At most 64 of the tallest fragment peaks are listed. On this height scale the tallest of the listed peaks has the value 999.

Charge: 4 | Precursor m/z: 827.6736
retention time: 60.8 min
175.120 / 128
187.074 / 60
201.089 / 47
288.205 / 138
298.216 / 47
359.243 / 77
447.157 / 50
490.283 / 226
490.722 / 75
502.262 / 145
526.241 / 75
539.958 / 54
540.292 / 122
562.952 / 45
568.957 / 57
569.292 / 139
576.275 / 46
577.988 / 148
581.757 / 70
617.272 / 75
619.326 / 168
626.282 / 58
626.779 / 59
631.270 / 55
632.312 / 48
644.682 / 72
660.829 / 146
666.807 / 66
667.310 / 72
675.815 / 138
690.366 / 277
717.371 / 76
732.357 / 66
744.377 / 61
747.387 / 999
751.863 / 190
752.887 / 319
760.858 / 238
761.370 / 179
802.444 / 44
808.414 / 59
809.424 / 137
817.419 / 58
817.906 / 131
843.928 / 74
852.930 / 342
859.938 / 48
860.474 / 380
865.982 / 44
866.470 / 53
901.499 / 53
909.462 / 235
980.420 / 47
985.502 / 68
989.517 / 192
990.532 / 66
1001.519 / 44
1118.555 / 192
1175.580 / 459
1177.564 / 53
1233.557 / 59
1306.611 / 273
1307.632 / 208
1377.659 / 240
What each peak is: 175.120 is y1, 288.205 is y2, 359.243 is y3, 490.283 is y4, 619.326 is y5, 690.366 is y6, 747.387 is y7, 860.474 is y8, 989.517 is y9, 1118.555 is y10, 1175.580 is y11, 1306.611 is y12, 1377.659 is y13, 201.089 is b2, 626.282 is b13^2, 675.815 is b14^2, 732.357 is b15^2, 760.858 is b16^2, 817.419 is b17^2, 852.930 is b18^2, 909.462 is b19^2, 581.757 is b12-H2O^2, 617.272 is b13-H2O^2, 666.807 is b14-H2O^2, 751.863 is b16-H2O^2, 808.414 is b17-H2O^2, 843.928 is b18-H2O^2, 187.074 is int(AD), 298.216 is int(IAL), 447.157 is int(MGEE), 626.779 is b13^2 M+1, 667.310 is b14-H2O^2 M+1
Plausible peptides:
  EAPADM[Oxidation]GAHQGVAVLGIALIAMGEEIGAEMALR: secure
Elemental formula: C141H235N39O46S3
Calculated mass: 3306.6411 Da
Matched intensity: 66%
Residues whose order the peaks leave open: E1-A2, P3-A13

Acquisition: The sample analysed here came from Homo sapiens. Proteins were digested with trypsin. Fragmentation technique: HCD.